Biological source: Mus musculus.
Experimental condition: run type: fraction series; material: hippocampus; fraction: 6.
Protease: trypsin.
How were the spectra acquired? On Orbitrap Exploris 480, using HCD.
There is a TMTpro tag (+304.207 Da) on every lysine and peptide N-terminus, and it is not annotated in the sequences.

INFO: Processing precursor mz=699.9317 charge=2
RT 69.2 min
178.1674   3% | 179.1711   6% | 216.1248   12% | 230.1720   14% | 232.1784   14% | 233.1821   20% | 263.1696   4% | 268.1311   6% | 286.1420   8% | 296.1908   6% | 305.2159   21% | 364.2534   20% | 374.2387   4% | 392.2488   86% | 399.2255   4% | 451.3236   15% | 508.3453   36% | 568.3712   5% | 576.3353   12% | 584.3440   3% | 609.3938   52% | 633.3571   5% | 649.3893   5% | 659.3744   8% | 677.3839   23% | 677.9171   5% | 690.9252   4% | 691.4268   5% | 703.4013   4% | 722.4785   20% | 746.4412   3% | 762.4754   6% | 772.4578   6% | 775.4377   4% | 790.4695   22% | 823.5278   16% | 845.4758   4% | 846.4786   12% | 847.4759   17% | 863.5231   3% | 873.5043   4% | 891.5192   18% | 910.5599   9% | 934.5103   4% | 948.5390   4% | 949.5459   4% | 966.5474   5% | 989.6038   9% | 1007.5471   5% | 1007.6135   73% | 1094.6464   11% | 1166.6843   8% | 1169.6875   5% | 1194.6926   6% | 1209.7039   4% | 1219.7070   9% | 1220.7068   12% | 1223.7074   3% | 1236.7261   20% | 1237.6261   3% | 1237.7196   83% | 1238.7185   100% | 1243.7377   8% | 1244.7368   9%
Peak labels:
| m/z | ion |
|---|---|
| 268.1311 | int. PST-H2O |
| 286.1420 | int. PST |
| 305.2159 | cleaved tag |
| 364.2534 | a1 |
| 392.2488 | b1 |
| 399.2255 | int. PSTL |
| 451.3236 | y1 |
| 508.3453 | y2 |
| 576.3353 | b3 |
| 609.3938 | y3 |
| 649.3893 | a4 |
| 659.3744 | b4-H2O |
| 677.3839 | b4 |
| 690.9252 | precursor-H2O^2 |
| 691.4268 | precursor-H2O^2 iso1 |
| 722.4785 | y4 |
| 762.4754 | a5 |
| 772.4578 | b5-H2O |
| 790.4695 | b5 |
| 823.5278 | y5 |
| 863.5231 | a6 |
| 873.5043 | b6-H2O |
| 891.5192 | b6 |
| 910.5599 | y6 |
| 948.5390 | b7 |
| 949.5459 | b7 iso1 |
| 989.6038 | y7-H2O |
| 1007.6135 | y7 |
ID: SPSTLTGK (secure)
Modified residues: only the fixed ones
Error: +8.1 ppm
Share of listed intensity explained: 53%
Source protein: Signal-induced proliferation-associated 1-like protein 2 (Sipa1l2, Q80TE4)
Location: 1650-1657
Species: Mus musculus